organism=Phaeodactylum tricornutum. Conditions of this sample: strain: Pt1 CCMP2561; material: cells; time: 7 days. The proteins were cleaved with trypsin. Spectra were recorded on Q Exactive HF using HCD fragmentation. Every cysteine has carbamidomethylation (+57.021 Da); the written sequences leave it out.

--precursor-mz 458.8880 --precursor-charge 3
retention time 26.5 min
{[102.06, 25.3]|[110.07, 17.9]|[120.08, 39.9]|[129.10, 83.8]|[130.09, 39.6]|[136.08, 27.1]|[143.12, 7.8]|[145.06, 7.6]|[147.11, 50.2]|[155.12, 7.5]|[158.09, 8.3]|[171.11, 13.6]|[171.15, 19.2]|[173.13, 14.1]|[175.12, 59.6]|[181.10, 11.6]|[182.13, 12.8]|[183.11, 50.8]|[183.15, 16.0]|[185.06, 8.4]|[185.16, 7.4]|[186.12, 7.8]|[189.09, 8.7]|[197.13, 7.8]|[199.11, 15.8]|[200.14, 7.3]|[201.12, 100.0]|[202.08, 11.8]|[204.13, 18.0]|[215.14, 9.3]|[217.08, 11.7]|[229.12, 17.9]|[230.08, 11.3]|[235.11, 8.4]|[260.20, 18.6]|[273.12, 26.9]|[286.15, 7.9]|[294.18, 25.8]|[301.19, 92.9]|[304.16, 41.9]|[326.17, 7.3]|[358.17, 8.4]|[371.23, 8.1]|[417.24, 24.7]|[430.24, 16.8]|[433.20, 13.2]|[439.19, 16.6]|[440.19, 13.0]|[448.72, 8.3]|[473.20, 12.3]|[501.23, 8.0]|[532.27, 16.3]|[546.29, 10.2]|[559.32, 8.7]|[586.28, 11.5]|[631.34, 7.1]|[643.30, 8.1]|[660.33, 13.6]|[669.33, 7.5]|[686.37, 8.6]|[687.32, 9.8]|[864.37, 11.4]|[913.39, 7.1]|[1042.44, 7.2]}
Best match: DGGKDIENELER
Estimated probability: 0.99
Formula: C55H91N17O24
Intensity explained: 21%
Bonds covered: 9 of 11
From protein: 60S ribosomal protein L3 (PHATR_13361, B5Y405)
Location: 139-150
Taxon: Phaeodactylum tricornutum
Measured neutral mass: 1373.642 Da
Order not fixed by the main ion series: D1-G3
Peaks accounted for: [(102.06, "Imm-E"), (145.06, "a2"), (158.09, "y1-17"), (175.12, "y1"), (202.08, "a3"), (230.08, "b3"), (286.15, "y2-18"), (304.16, "y2"), (358.17, "b4"), (417.24, "y3"), (473.20, "b5"), (546.29, "y4"), (586.28, "b6"), (643.30, "y5-17"), (660.33, "y5")]